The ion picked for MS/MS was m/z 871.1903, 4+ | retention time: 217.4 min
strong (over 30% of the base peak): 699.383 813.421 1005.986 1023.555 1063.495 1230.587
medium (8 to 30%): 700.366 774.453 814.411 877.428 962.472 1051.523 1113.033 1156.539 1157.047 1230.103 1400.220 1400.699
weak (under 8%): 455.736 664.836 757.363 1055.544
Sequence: SNLNRDIPIFSVDSGLYFDRNTSLFGTNYR
Estimated probability: 90%
Precursor error: +7.4 ppm | Bonds covered: 11 of 29 | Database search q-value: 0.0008 | Residues the ladder does not order: S1-I7, G15-L16, Y17-D19, R20-L24, F25-R30
Assigned peaks: b8++ 455.736, y11++ 664.836, y6 757.363, b7 813.421, y14++ 877.428, y16++ 962.472, y17++ 1005.986, b9 1023.555, y18++ 1063.495, y19++ 1113.033, y20++ 1156.539, y20++ isotope 1157.047, y21++ 1230.103

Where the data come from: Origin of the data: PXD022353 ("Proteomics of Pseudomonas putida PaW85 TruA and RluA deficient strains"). This one is from Pseudomonas putida KT2440. Conditions of this sample: strain: PaW85 (KT2440 isogenic); material: whole cells; genotype: truA deletion; medium: M9 glucose + casamino acids; time: mid-log phase. For digestion, trypsin was used. Measured on LTQ Orbitrap XL.